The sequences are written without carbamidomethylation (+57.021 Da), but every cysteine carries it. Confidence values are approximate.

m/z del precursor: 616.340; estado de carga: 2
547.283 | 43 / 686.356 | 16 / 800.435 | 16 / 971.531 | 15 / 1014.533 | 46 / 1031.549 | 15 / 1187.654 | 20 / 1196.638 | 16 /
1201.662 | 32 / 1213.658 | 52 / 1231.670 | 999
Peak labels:
ion	m/z
y6	686.356
y9 +VVF	1031.549
y9-NH3	1014.533
Suggested sequence: SLVVFRNGDPK - uncertain, 60%
Measured neutral mass: 1230.665 Da

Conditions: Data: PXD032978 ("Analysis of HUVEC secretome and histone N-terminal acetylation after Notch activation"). Sample species: Homo sapiens. Conditions of this sample: strain: HUVEC; method: timsTOF Pro DDA-PASEF positive mode, C18 nanoLC. The proteins were cleaved with trypsin.